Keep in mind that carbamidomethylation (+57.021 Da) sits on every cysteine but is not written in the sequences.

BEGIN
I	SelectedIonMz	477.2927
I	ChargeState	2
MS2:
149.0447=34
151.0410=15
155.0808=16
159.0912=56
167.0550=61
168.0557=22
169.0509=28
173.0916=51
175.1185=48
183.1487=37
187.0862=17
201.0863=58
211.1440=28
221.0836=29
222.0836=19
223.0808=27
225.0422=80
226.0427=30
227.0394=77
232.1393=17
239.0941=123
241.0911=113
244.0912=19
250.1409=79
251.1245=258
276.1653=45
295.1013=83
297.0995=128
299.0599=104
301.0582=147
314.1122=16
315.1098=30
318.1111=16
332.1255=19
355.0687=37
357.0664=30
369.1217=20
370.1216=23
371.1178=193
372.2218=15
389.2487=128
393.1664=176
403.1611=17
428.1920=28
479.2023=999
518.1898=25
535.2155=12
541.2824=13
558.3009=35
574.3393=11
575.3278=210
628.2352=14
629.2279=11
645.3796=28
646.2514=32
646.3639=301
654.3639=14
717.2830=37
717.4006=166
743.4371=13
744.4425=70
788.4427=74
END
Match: LPPVTGLTR
Confidence: probable
Other possibilities: n/a
Mods: none; Molecular formula: C43H76N12O12; Calculated monoisotopic mass: 952.5706 Da; Explained intensity: 7%; Cleavages seen: 4 of 8; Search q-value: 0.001; Protein match: Zinc finger protein 750 (ZNF750, Q32MQ0); Protein positions: 335-343
What each peak is: y1 at 175.1185 | a2 at 183.1487 | b2 at 211.1440 | y2 at 276.1653 | y7^2 at 372.2218 | y3 at 389.2487 | y7 at 743.4371

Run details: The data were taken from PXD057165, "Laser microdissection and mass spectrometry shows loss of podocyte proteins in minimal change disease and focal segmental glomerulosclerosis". This one is from Homo sapiens. The digestion used trypsin. Instrument of acquisition: Q Exactive.